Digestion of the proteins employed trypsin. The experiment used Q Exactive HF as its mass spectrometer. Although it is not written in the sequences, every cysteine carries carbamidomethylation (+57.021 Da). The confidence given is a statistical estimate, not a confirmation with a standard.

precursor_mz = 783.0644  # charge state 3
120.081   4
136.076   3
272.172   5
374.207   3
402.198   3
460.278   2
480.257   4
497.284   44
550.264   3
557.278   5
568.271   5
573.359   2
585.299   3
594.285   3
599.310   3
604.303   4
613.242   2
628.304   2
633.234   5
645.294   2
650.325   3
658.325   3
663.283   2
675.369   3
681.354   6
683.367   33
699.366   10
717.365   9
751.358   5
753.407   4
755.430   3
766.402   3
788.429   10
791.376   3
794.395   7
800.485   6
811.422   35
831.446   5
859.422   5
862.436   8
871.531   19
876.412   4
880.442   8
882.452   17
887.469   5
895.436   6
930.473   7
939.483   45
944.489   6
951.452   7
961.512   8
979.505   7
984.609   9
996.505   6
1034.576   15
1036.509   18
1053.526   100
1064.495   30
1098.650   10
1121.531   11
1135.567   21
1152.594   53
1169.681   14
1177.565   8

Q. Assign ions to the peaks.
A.
272.172	y2+
497.284	y4+
683.367	y5+
811.422	y6+
882.452	y7+
939.483	y8+
1053.526	y9+
1152.594	y10+
402.198	b5+
880.442	b9+
480.257	y4-NH3+
794.395	y6-NH3+
1036.509	y9-NH3+
1135.567	y10-NH3+
699.366	b8-H2O+
862.436	b9-H2O+
1064.495	b11-H2O+
1177.565	b12-H2O+
374.207	a5+
136.076	imm Y

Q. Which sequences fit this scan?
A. TSGGVTTLYDSIVNGAQWPQPR
Probability correct: 99%

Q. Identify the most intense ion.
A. m/z 1053.526 represents y9+, namely the last 9 residues (NGAQWPQPR), charge 1+.

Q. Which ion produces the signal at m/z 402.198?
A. The annotation at m/z 402.198 is b5+, which stands for the first 5 residues (TSGGV), charge 1+.